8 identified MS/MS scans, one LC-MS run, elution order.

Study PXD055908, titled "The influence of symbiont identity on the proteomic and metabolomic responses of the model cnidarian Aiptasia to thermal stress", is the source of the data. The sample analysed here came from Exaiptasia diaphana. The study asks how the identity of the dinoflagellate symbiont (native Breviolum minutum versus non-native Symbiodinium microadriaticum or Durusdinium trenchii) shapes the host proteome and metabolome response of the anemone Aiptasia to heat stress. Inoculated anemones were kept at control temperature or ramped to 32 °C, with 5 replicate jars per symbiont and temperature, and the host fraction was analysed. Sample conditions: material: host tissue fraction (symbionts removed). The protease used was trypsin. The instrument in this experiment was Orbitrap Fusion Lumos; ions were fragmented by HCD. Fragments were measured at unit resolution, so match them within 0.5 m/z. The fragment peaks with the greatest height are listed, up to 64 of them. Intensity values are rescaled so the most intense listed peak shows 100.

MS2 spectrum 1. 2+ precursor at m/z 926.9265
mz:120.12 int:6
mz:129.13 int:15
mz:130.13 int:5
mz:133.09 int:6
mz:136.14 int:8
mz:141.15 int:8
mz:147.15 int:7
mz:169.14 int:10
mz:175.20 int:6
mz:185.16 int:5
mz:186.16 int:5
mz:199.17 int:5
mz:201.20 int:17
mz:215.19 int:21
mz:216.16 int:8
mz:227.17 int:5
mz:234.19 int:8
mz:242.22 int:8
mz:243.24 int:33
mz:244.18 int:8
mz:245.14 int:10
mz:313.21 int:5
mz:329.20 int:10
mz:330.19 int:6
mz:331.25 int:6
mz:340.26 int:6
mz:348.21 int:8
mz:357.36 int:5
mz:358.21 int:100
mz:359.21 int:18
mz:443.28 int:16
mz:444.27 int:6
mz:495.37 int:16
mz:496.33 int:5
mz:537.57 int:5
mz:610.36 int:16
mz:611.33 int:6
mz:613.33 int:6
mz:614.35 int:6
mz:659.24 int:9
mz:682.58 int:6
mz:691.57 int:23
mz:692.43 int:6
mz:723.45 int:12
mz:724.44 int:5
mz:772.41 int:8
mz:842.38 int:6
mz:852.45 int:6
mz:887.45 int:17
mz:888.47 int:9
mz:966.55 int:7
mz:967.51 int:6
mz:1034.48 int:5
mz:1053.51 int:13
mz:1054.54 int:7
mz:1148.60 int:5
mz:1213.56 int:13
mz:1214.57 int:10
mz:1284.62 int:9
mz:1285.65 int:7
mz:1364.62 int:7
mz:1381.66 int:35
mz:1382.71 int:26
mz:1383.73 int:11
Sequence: LEDIPAC(+57.02)SNELDFNSK via the M+1 peak
Assignment confidence: 99%
Mods: carbamidomethylation on C7
Elemental formula: C78H122N20O30S
Theoretical neutral mass: 1850.8356 Da
Intensity explained: 65%
Measured neutral mass: 1851.838 Da (M+1 peak)
Residues whose order the peaks leave open: L1-E2
Annotation: F immonium (120.12) | y1-H2O (129.13) | y1 (147.15) | a2 (215.19) | y2 (234.19) | b2 (243.24) | y3-NH3 (331.25) | b3-H2O (340.26) | y3 (348.21) | b3 (358.21) | b3 isotope (359.21) | a4 (443.28) | y4 (495.37) | y4 isotope (496.33) | y5 (610.36) | y12 2+ (691.57) | y6 (723.45) | y6 isotope (724.44) | y7 (852.45) | y8 (966.55) | y8 isotope (967.51) | y9 (1053.51) | y9 isotope (1054.54) | y10 (1213.56) | y10 isotope (1214.57) | y11 (1284.62) | y11 isotope (1285.65) | y12-NH3 (1364.62) | y12 (1381.66) | y12 isotope (1382.71)

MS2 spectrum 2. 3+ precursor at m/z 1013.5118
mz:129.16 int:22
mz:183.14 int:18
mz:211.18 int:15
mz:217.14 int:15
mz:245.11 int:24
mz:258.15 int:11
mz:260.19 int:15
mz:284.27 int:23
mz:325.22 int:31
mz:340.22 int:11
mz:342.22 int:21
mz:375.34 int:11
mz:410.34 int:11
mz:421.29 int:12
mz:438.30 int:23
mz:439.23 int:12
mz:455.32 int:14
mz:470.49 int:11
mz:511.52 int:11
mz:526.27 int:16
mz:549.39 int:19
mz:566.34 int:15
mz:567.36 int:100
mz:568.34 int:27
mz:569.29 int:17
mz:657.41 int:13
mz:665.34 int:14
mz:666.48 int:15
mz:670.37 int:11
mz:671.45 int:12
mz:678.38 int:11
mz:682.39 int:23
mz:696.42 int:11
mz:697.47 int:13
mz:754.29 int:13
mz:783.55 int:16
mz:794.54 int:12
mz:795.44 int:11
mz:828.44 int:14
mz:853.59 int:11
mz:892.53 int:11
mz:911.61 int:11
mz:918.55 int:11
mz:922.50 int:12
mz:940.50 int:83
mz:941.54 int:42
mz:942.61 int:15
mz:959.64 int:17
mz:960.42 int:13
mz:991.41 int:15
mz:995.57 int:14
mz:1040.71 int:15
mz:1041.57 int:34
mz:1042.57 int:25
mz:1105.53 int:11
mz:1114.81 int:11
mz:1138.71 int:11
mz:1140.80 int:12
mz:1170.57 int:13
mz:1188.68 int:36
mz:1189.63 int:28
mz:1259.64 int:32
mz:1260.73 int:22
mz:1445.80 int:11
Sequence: DEPLNLKPNDKNTLSVAFTPFEPGEHK via the M+1 peak
Assignment confidence: 90%
Mods: none
Elemental formula: C136H209N35O44
Theoretical neutral mass: 3036.5193 Da
Intensity explained: 56%
From protein: Calponin-homology (CH) domain-containing protein (A0A913WYH0)
Taxon: Exaiptasia diaphana
Measured neutral mass: 3037.514 Da (M+1 peak)
Residues whose order the peaks leave open: D1-E2, N5-L6, P8-N9, D10-L14, S15-V16, P20-F21, P23-E25, H26-K27
Annotation: y1-H2O (129.16) | a2 (217.14) | b2 (245.11) | y2 (284.27) | b3 (342.22) | b4 (455.32) | b9 2+ (511.52) | y5 (567.36) | y5 isotope (568.34) | b6-NH3 (665.34) | y6-H2O (678.38) | b6 (682.39) | y6 (696.42) | y8-H2O (922.50) | y8 (940.50) | y8 isotope (941.54) | b19-H2O 2+ (1040.71) | y9 (1041.57) | y9 isotope (1042.57) | y20 2+ (1114.81) | y10-H2O (1170.57) | y10 (1188.68) | y10 isotope (1189.63) | y11 (1259.64) | y11 isotope (1260.73) | y13 (1445.80)

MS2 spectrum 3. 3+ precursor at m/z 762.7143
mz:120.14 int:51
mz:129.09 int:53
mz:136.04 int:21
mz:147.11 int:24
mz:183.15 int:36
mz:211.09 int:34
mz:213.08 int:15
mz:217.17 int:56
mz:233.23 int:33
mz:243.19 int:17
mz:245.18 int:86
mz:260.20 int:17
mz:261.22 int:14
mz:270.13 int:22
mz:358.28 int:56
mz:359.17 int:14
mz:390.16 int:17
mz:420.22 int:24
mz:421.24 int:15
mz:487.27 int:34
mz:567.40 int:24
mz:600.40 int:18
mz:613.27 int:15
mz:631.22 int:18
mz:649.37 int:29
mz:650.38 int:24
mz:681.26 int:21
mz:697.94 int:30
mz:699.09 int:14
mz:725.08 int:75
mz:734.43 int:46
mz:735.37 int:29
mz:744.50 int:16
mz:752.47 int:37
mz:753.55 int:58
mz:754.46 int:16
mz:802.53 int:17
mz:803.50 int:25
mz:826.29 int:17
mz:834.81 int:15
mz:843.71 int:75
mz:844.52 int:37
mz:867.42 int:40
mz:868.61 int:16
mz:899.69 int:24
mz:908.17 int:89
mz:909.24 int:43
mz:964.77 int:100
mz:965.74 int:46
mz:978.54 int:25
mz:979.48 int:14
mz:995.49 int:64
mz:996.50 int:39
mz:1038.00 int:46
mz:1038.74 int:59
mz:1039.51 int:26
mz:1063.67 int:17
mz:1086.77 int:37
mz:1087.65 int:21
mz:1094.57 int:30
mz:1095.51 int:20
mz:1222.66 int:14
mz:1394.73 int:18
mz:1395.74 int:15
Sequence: LPFIEYQGDKVQDANFC(+57.02)IK via the M+1 peak
Assignment confidence: 99%
Mods: carbamidomethylation on C17
Elemental formula: C104H157N25O31S
Theoretical neutral mass: 2284.1198 Da
Intensity explained: 60%
From protein: Failed axon connections protein (A0A913XQ18)
Taxon: Exaiptasia diaphana
Measured neutral mass: 2285.121 Da (M+1 peak)
Residues whose order the peaks leave open: Y6-Q7, G8-D9
Annotation: F immonium (120.14) | y1-H2O (129.09) | Y immonium (136.04) | y1 (147.11) | a2 (183.15) | b2 (211.09) | y2-NH3 (243.19) | y2 (260.20) | b3 (358.28) | b3 isotope (359.17) | y3 (420.22) | y4 (567.40) | b5 (600.40) | y5 (681.26) | y12 2+ (697.94) | y18 3+ (725.08) | y6-H2O (734.43) | y6 (752.47) | y14 2+ (843.71) | y7 (867.42) | y7 isotope (868.61) | y15 2+ (908.17) | y16 2+ (964.77) | y8-NH3 (978.54) | y8-NH3 isotope (979.48) | y8 (995.49) | y8 isotope (996.50) | y17 2+ (1038.00) | b9 (1063.67) | y18 2+ (1086.77) | y9 (1094.57) | y9 isotope (1095.51) | y10 (1222.66) | y12 (1394.73) | y12 isotope (1395.74)

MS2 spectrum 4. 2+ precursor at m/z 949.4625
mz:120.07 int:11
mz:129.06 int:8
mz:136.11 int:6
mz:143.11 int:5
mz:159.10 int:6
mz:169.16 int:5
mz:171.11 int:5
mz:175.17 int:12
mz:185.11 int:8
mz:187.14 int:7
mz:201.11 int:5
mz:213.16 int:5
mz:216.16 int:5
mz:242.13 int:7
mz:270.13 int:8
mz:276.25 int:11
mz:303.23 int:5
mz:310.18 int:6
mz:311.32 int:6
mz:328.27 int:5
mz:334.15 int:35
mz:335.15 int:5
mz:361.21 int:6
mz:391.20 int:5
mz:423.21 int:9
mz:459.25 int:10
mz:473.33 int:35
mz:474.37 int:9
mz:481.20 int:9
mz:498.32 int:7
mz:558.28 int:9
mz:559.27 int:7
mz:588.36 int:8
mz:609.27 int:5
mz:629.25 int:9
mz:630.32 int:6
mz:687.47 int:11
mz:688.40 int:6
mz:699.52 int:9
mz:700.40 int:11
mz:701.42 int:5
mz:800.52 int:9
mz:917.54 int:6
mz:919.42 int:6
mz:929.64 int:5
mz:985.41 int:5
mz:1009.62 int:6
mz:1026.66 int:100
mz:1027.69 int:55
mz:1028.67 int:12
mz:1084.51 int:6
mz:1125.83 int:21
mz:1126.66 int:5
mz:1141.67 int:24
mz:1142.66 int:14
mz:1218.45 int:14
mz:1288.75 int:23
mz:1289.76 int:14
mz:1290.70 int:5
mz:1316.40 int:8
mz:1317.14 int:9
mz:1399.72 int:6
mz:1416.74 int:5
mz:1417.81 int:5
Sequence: DAM(+15.99)FQFDPEIVDGLKR via the M+1 peak
Assignment confidence: 99%
Mods: oxidation on M3
Elemental formula: C84H129N21O27S
Theoretical neutral mass: 1895.9087 Da
Intensity explained: 60%
Measured neutral mass: 1896.910 Da (M+1 peak)
Residues whose order the peaks leave open: D1-A2, G13-L14
Annotation: F immonium (120.07) | a2 (159.10) | b2-H2O (169.16) | y1 (175.17) | b2 (187.14) | y2 (303.23) | b3 (334.15) | y4 (473.33) | y4 isotope (474.37) | b4 (481.20) | y5 (588.36) | b5 (609.27) | y6 (687.47) | y6 isotope (688.40) | y7 (800.52) | y8 (929.64) | y9-NH3 (1009.62) | y9 (1026.66) | y9 isotope (1027.69) | y10 (1141.67) | y10 isotope (1142.66) | y11 (1288.75) | y11 isotope (1289.76) | y12-NH3 (1399.72) | y12 (1416.74) | y12 isotope (1417.81)

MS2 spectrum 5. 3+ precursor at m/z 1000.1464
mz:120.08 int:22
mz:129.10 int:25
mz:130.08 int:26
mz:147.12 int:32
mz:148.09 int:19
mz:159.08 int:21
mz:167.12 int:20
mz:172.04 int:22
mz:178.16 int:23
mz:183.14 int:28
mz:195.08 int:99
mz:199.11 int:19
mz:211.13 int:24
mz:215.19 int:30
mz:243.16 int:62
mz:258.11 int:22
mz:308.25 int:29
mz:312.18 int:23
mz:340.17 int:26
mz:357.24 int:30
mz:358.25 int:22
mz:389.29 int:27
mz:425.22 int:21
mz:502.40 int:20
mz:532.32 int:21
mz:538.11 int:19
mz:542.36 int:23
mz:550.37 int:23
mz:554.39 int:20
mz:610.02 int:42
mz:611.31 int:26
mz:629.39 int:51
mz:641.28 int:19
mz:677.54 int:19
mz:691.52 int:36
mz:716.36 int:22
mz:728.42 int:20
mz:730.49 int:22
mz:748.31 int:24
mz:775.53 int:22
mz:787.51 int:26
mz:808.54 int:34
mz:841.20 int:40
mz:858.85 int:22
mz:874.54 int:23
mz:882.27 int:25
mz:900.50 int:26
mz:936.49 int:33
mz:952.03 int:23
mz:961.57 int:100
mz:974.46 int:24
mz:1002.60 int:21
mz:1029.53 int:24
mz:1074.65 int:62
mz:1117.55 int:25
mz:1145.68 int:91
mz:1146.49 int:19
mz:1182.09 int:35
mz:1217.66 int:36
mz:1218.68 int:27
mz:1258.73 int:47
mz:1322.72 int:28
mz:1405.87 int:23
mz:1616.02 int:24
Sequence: GHLDDSLQSHQYLADVDEAQSWLLEK via the M+1 peak
Assignment confidence: 98%
Mods: none
Elemental formula: C131H197N35O46
Theoretical neutral mass: 2996.4152 Da
Intensity explained: 27%
From protein: Spectrin alpha chain (A0A913XIN2)
Taxon: Exaiptasia diaphana
Measured neutral mass: 2997.417 Da (M+1 peak)
Residues whose order the peaks leave open: G1-H2, D4-Y12, L13-D15, V16-E18, A19-Q20, S21-W22, L24-E25
Annotation: y1-H2O (129.10) | y1 (147.12) | W immonium (159.08) | a2 (167.12) | b2 (195.08) | y2-H2O (258.11) | b3 (308.25) | y3 (389.29) | y4 (502.40) | b11 2+ or y10 2+ (610.02) | b12 2+ (691.52) | b13 2+ or y19-H2O 3+ (748.31) | y6 (775.53) | b15 2+ (841.20) | b9-NH3 (936.49) | y8 (974.46)

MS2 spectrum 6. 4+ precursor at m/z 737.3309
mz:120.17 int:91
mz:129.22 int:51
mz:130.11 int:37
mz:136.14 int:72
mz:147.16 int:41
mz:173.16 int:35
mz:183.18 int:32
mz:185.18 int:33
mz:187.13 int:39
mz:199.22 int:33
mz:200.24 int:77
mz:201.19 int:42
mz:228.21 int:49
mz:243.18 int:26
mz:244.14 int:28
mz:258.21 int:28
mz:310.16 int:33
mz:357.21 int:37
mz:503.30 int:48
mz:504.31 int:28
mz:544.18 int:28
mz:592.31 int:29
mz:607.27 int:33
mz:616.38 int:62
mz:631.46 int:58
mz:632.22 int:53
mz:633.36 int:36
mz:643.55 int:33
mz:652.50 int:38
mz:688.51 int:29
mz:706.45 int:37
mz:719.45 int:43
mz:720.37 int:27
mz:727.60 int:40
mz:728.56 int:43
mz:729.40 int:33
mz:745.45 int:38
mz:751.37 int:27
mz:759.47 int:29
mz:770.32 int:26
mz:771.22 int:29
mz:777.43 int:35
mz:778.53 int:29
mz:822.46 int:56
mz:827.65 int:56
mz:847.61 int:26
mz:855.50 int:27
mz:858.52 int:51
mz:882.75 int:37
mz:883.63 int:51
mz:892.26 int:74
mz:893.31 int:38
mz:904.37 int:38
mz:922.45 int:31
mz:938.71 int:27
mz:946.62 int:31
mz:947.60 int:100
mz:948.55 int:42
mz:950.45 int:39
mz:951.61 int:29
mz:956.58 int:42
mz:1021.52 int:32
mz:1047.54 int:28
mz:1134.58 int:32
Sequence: NLEADYDTLQENFEELEDGKADMQK via the M+1 peak
Assignment confidence: 98%
Mods: none
Elemental formula: C124H189N31O50S
Theoretical neutral mass: 2944.2920 Da
Intensity explained: 30%
Measured neutral mass: 2945.294 Da (M+1 peak)
Residues whose order the peaks leave open: N1-L2, A4-Y6, D7-T8, L9-E11, F13-E15, E17-D18, G19-K20, A21-Q24
Annotation: F immonium (120.17) | Y immonium (136.14) | y1 (147.16) | a2 (200.24) | b2 (228.21) | y2-NH3 (258.21) | b3 (357.21) | y5 (592.31) | b6 (706.45) | y7-H2O (759.47) | y13 2+ (770.32) | y7 (777.43) | y14 2+ (827.65) | y8 or y15 2+ (892.26) | b8 (922.45) | y9 (1021.52) | y10 (1134.58)

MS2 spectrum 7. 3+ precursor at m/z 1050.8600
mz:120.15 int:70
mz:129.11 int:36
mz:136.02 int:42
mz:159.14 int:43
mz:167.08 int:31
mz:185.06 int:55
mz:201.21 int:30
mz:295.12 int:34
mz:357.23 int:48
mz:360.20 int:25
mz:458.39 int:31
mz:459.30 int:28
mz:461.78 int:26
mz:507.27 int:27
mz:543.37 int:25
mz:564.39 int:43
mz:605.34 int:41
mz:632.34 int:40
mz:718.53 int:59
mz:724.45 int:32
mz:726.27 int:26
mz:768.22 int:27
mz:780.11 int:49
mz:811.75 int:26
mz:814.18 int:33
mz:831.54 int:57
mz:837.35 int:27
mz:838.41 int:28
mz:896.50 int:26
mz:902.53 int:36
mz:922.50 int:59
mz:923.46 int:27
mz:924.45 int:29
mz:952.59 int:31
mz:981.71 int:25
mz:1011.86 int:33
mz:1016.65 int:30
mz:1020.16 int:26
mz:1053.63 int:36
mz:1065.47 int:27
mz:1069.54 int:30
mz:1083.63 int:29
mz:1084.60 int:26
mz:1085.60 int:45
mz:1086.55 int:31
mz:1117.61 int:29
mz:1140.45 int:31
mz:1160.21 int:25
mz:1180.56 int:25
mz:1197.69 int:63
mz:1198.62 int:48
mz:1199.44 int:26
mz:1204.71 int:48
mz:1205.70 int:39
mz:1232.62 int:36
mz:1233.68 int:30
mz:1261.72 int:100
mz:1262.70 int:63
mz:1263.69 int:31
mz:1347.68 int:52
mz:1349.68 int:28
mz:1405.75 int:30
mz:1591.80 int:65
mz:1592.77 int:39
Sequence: FFIRPFNYFDEDPSIGSTNALLM(+15.99)TPIK via the M+1 peak
Assignment confidence: 99%
Mods: oxidation on M23
Elemental formula: C147H217N33O42S
Theoretical neutral mass: 3148.5580 Da
Intensity explained: 57%
From protein: Amine oxidase (A0A913XCM1)
Taxon: Exaiptasia diaphana
Measured neutral mass: 3149.558 Da (M+1 peak)
Residues whose order the peaks leave open: I3-R4, P5-N7, P13-I15, P25-K27
Annotation: F immonium (120.15) | y1-H2O (129.11) | Y immonium (136.02) | b2 (295.12) | y3 (357.23) | y4 (458.39) | b7 2+ (461.78) | b8 2+ (543.37) | b4 (564.39) | y5 (605.34) | y6 (718.53) | y15 2+ (780.11) | y7 (831.54) | y16 2+ (837.35) | y8 (902.53) | b7 (922.50) | b7 isotope (923.46) | y25 3+ (952.59) | y9 (1016.65) | b8 (1085.60) | b8 isotope (1086.55) | y10 (1117.61) | b20 2+ (1160.21) | y11 (1204.71) | y11 isotope (1205.70) | b9 (1232.62) | b9 isotope (1233.68) | y12 (1261.72) | y12 isotope (1262.70) | b10 (1347.68) | b12 (1591.80) | b12 isotope (1592.77)

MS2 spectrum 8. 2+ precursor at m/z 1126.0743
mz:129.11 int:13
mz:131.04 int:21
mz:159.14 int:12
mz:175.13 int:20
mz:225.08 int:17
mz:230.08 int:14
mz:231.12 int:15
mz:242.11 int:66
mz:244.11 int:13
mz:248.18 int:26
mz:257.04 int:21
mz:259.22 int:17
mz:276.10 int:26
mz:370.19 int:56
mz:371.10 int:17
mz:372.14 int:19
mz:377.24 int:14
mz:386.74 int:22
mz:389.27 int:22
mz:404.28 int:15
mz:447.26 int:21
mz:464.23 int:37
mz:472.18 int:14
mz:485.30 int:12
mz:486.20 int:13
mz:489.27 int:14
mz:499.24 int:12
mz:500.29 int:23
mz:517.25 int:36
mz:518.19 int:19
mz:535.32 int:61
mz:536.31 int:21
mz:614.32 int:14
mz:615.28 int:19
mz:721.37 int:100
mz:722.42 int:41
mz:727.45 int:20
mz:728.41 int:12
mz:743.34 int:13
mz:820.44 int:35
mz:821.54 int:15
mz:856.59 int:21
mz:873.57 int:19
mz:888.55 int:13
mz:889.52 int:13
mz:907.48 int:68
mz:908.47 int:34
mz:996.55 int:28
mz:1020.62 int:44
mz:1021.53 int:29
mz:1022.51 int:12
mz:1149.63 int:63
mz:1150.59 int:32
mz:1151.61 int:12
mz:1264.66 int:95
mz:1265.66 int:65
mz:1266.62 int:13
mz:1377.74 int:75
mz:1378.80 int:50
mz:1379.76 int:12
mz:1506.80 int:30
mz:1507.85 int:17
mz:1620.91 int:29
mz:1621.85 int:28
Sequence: LQQFLNELDELSVWASTTR via the M+1 peak
Assignment confidence: 99%
Mods: none
Elemental formula: C100H156N26O33
Theoretical neutral mass: 2249.1328 Da
Intensity explained: 76%
From protein: Dystrophin (A0A913YBN7)
Taxon: Exaiptasia diaphana
Measured neutral mass: 2250.134 Da (M+1 peak)
Residues whose order the peaks leave open: L1-Q2
Annotation: W immonium (159.14) | y1 (175.13) | b2-NH3 (225.08) | b2 (242.11) | y2 (276.10) | b3 (370.19) | b3 isotope (371.10) | y3 (377.24) | y4-NH3 (447.26) | y4 (464.23) | a4 (489.27) | b4-H2O (499.24) | b4-NH3 (500.29) | b4 (517.25) | y5 (535.32) | y5 isotope (536.31) | y6 (721.37) | y6 isotope (722.42) | b6-NH3 (727.45) | b6-NH3 isotope (728.41) | y7 (820.44) | y7 isotope (821.54) | b7 (873.57) | y8-H2O (889.52) | y8 (907.48) | y8 isotope (908.47) | y9 (1020.62) | y9 isotope (1021.53) | y10 (1149.63) | y10 isotope (1150.59) | y11 (1264.66) | y11 isotope (1265.66) | y12 (1377.74) | y12 isotope (1378.80) | y13 (1506.80) | y13 isotope (1507.85) | y14 (1620.91) | y14 isotope (1621.85)